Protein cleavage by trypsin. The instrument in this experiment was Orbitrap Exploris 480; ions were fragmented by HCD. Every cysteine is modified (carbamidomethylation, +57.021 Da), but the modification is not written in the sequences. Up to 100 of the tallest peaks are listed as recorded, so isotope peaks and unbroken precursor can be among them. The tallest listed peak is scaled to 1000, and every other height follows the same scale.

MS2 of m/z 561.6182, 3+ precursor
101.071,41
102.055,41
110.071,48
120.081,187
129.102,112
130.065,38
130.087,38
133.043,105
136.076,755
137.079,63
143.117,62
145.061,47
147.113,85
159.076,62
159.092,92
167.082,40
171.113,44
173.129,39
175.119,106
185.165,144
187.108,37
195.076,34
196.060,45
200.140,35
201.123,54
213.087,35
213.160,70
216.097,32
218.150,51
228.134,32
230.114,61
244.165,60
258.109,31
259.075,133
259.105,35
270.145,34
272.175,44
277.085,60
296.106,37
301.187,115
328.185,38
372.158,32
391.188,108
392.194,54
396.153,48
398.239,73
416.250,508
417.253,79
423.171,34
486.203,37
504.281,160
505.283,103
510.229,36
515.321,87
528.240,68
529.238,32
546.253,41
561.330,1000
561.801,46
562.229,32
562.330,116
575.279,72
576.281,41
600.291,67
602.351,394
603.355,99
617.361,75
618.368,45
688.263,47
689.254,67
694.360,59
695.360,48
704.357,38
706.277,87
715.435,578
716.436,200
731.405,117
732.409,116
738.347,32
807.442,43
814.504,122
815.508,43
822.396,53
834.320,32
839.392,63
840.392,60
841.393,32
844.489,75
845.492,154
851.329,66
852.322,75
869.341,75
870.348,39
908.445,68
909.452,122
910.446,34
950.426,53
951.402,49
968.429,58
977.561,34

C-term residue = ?
Lysine, symbol K.

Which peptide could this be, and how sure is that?
#1 SGNSTVCYVLSVPTAK (0.99)

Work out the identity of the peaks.
147.11  y1
218.15  y2
416.25  y4
515.32  y5
602.35  y6
715.44  y7
814.50  y8
977.56  y9
145.06  b2
259.11  b3
546.25  b6
706.28  b7
869.34  b8
129.10  y1-H2O
130.09  y1-NH3
200.14  y2-H2O
201.12  y2-NH3
301.19  y3-H2O
398.24  y4-H2O
704.36  y13-NH3^2
528.24  b6-H2O
688.26  b7-H2O
689.25  b7-NH3
851.33  b8-H2O
852.32  b8-NH3
185.17  int(VL-CO)
187.11  int(SV)
213.16  int(VL)
270.15  int(PTA)
423.17  int(VCY)
133.04  imm(C(cam))
136.08  imm(Y)
137.08  imm(Y)+i
417.25  y4+i
603.36  y6+i
716.44  y7+i
815.51  y8+i
870.35  b8+i
Likely co-fragmented peptide: EM(ox)LNILSER [z=2] - y1 175.12, b2 277.09, y4 504.28, y5 617.36, y6 731.41, y7 844.49